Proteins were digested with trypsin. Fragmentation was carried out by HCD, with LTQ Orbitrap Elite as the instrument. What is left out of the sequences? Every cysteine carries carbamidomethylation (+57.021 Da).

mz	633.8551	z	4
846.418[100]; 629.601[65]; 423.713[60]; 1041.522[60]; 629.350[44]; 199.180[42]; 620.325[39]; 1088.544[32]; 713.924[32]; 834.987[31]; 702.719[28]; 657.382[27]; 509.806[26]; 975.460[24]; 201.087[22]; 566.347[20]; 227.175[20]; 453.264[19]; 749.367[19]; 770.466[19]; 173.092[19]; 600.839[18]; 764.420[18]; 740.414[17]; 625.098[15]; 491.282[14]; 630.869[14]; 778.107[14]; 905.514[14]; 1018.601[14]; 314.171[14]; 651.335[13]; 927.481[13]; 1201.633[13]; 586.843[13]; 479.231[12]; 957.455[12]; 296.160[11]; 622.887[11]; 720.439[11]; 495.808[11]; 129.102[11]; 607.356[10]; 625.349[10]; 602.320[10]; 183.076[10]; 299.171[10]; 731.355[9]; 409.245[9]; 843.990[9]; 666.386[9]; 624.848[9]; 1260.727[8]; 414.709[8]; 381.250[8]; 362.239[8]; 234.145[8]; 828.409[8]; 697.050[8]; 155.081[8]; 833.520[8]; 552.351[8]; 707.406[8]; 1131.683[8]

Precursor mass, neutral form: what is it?
Take the m/z, subtract 1.00728, multiply what remains by 4, and you get 2531.391 Da.

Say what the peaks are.
129.102 y1-H2O
173.092 a2
183.076 b2-H2O
199.180 internal LL-CO
201.087 b2
227.175 internal LL
234.145 y2
296.160 b3-H2O
299.171 internal LGQ
314.171 b3
362.239 y3
409.245 b4-H2O
414.709 y7-H2O++
423.713 y7++
479.231 y8-H2O++
491.282 y4
600.839 b11-H2O++
602.320 y5-H2O
620.325 y5
629.350 precursor-H2O++++
629.601 precursor-NH3++++
657.382 b12-H2O++
666.386 b12++
702.719 y18+++
707.406 b7-H2O
713.924 b13-H2O++
731.355 y6-H2O
740.414 y19+++
749.367 y6
770.466 b14-H2O++
778.107 y20+++
828.409 y7-H2O
834.987 b15-H2O++
843.990 b15++
846.418 y7
957.455 y8-H2O
975.460 y8
1088.544 y9
1201.633 y10

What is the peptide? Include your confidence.
EALLGQLLKDHLIIEPEEEKSK, probability 99%

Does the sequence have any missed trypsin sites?
Missed cleavage count: 2; located after K9 and K20.